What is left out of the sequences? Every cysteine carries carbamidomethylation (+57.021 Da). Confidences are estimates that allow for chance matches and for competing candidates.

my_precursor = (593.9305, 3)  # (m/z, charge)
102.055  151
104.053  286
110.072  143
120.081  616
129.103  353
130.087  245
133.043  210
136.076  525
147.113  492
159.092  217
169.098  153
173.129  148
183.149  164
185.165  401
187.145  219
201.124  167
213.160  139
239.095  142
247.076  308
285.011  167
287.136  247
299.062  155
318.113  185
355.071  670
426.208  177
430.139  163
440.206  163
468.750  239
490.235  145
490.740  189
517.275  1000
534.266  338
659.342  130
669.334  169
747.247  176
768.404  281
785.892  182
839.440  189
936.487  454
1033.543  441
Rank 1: MDAPDGCPPAVYEVMK [confident, 99%]
Chemical formula: C76H118N18O25S3 | Intensity explained: 56% | Backbone bonds with an ion: 8 of 15 | Order not shown by the fragments: M1-D2, P4-C7, Y12-M15
Annotation:
ion	m/z
immonium E	102.055
immonium M	104.053
y1-H2O	129.103
y1-NH3	130.087
immonium C(cam)	133.043
immonium Y	136.076
y1	147.113
internal-AP	169.098
b2	247.076
b3	318.113
internal-PDGC	430.139
y8^2	468.750
y9^2	517.275
internal-PAVYEV	659.342
y5	669.334
b7	747.247
y6	768.404
y7	839.440
y8	936.487
y9	1033.543

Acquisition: The sample is from Homo sapiens. The sample: material: colorectal tissue, microdissected cells (FFPE); clinical group: cancer. Digestion: trypsin. For these spectra the fragmentation method was HCD.